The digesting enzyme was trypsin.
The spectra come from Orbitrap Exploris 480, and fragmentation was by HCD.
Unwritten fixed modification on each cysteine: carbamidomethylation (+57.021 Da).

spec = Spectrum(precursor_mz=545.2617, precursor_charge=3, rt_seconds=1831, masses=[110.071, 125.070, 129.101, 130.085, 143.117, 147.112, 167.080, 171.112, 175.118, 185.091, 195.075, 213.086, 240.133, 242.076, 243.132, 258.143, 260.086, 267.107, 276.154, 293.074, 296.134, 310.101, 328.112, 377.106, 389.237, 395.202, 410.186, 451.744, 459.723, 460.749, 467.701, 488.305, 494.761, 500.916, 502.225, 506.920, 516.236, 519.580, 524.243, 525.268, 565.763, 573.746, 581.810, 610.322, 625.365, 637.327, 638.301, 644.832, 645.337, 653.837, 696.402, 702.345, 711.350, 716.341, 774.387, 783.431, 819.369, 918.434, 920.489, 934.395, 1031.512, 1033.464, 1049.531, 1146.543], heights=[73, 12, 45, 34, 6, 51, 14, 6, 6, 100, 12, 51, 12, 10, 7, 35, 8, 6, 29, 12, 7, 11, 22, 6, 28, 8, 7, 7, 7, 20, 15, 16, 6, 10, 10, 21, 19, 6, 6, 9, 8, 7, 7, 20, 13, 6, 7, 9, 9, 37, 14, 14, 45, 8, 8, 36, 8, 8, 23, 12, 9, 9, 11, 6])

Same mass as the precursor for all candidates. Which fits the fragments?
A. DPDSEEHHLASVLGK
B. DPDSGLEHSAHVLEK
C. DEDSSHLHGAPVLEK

Candidate B. Matched b and y ions: 6 for A, 18 for B and 5 for C.

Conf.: 99%
Fragment assignments: 110.071 = immonium H | 129.101 = y1-H2O | 130.085 = y1-NH3 | 143.117 = int GL-CO | 147.112 = y1 | 171.112 = int GL | 185.091 = a2 | 195.075 = b2-H2O | 213.086 = b2 | 242.076 = int DSG-H2O | 243.132 = int LE | 258.143 = y2-H2O | 260.086 = int DSG | 267.107 = int EH | 276.154 = y2 | 296.134 = int HSA | 310.101 = b3-H2O | 328.112 = b3 | 389.237 = y3 | 395.202 = int SAHV | 451.744 = y8-H2O^2 | 460.749 = y8^2 | 488.305 = y4 | 506.920 = y14^3 | 525.268 = y9^2 | 573.746 = b11^2 | 581.810 = y10^2 | 610.322 = y11^2 | 625.365 = y5 | 644.832 = y12-H2O^2 | 645.337 = y12-H2O^2 13C | 653.837 = y12^2 | 696.402 = y6 | 702.345 = y13-H2O^2 | 711.350 = y13^2 | 783.431 = y7 | 920.489 = y8 | 1031.512 = y9-H2O | 1049.531 = y9